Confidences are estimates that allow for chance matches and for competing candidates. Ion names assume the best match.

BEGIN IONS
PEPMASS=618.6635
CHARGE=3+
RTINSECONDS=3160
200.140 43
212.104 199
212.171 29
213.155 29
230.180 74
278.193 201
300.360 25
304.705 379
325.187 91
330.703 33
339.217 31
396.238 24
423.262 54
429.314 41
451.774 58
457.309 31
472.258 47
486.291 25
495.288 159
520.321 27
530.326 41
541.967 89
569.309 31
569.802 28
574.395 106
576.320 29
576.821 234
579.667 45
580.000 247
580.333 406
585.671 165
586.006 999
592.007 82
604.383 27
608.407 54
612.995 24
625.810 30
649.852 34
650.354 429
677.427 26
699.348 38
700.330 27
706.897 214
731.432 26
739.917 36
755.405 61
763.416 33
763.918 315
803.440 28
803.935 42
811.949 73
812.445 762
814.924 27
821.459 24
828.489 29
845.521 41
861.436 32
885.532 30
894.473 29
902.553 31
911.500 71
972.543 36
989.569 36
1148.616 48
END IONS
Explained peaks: 278.19 -> y2, 608.41 -> y5, 304.71 -> y5(2+), 472.26 -> y8(2+), 625.81 -> y11(2+), 699.35 -> y12(2+), 861.44 -> y15(2+), 230.18 -> b2, 457.31 -> b4, 604.38 -> b5, 911.50 -> b8, 677.43 -> y6-H3PO4, 339.22 -> y6-H3PO4(2+), 845.52 -> y8-H3PO4, 423.26 -> y8-H3PO4(2+), 902.55 -> y9-H3PO4, 451.77 -> y9-H3PO4(2+), 989.57 -> y10-H3PO4, 495.29 -> y10-H3PO4(2+), 576.82 -> y11-H3PO4(2+), 650.35 -> y12-H3PO4(2+), 706.90 -> y13-H3PO4(2+), 763.92 -> y14-H3PO4(2+), 812.45 -> y15-H3PO4(2+), 212.17 -> b2-H2O, 213.16 -> b2-NH3, 894.47 -> b8-NH3, 1148.62 -> b11-H3PO4, 739.92 -> b14-H3PO4(2+), 429.31 -> a4, 586.01 -> precursor-H3PO4(3+), 613.00 -> precursor-NH3(3+), 212.10 -> int. PN, 325.19 -> int. PNI
Possible sequences:
- K[Label:2H(4)]PNIFYSGPAS[Phospho]PAR[Label:13C(6)]PR[Label:13C(6)] | almost certain
Calculated monoisotopic mass: 1852.9690 Da | Intensity explained: 72% | Protein match: ATPase family AAA domain-containing protein 2 (ATAD2, Q6PL18) | Protein positions: 317-332 | Measured neutral mass: 1852.969 Da

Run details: Sample from Homo sapiens. Experimental condition: strain: Jurkat (CD22BBz CAR clone) co-incubated with NALM6; material: cells; time: 15 min co-incubation; extract: phosphopeptides (TiO2 and Fe-NTA enrichment); fraction: high pH fraction 11. Protease for the digest: trypsin. Acquisition details: instrument Q Exactive HF-X, fragmentation HCD.